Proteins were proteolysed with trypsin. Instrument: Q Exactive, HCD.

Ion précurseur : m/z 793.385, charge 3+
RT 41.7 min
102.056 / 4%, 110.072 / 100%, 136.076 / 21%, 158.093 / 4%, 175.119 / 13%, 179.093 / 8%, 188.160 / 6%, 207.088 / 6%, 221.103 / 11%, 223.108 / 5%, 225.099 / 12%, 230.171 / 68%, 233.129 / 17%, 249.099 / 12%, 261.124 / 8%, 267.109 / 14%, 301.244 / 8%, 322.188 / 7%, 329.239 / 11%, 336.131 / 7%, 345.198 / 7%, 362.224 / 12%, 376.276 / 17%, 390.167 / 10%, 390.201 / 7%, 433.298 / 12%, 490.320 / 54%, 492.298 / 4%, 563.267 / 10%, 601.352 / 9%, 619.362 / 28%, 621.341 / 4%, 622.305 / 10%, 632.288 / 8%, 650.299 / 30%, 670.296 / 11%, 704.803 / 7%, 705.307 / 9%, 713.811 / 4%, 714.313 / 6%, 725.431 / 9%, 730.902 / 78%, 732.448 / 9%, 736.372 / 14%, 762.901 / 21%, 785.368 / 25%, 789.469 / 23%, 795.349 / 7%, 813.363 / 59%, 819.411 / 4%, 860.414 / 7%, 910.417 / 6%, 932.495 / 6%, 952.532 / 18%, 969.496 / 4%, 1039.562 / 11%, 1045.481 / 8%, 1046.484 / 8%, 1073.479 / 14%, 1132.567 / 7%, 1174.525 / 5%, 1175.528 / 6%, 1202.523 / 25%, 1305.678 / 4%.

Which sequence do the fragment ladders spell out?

Taking the precursor at m/z 793.385 with its charge of 3+, we get a neutral mass of 2377.133 Da.

In the y series, reading runs from the C-terminus and begins at water plus a proton (19.018):
y1 376.276: +357.258 = K(+229.16)
y2 433.298: +57.022 = G
y3 490.320: +57.022 = G
y4 619.362: +129.042 = E
y5 732.448: +113.086 = L/I
y6 789.469: +57.021 = G
y7 952.532: +163.063 = Y
y8 1039.562: +87.030 = S
Step from the final y ion to the whole peptide (MH+): 1338.58 = a stretch of undetermined residues

The b series is read from the N-terminus and starts from a proton (1.007):
b1 345.198: +344.191 = D with the terminal +229.16
b(n) 563.267: +218.069 = possibly A + M(+15.99), or M + S (order not shown)
b(n) 650.299: +87.032 = S
b(n) 813.363: +163.064 = Y
b(n) 910.417: +97.054 = P
b(n) 1073.479: +163.062 = Y
b(n) 1202.523: +129.044 = E

From b 1202.523, y 1039.562 and the neutral mass: 137.06 = H

Putting the steps together: (tmt)-D[gap 218.069]SYPYEHSYGLEGGK(tmt). This is not a full sequence. L is written for L/I.

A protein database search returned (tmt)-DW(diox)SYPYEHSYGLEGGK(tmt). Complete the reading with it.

- W(diox): calculated 218.069, observed 218.069
Peptide mass: 2377.127 Da (calculated).

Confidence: high, 90%
Peaks accounted for: 376.276 y(1), 433.298 y(2), 490.320 y(3), 619.362 y(4), 732.448 y(5), 789.469 y(6), 952.532 y(7), 1039.562 y(8), 345.198 b(1), 563.267 b(2), 650.299 b(3), 813.363 b(4), 910.417 b(5), 1073.479 b(6), 1202.523 b(7), 670.296 b(8)^2, 713.811 b(9)^2, 795.349 b(10)^2, 601.352 y(4)-H2O, 632.288 b(3)-H2O, 704.803 b(9)-H2O^2, 622.305 a(3), 785.368 a(4), 1045.481 a(6), 1174.525 a(7), 207.088 internal HS-H2O, 225.099 internal HS, 233.129 internal YP-CO, 249.099 internal EH-H2O, 261.124 internal YP, 267.109 internal EH, 390.167 internal PYE, 102.056 E immonium, 110.072 H immonium, 136.076 Y immonium, 230.171 whole tag, 705.307 b(9)-H2O^2+i, 714.313 b(9)^2+i, 1046.484 a(6)+i, 1175.528 a(7)+i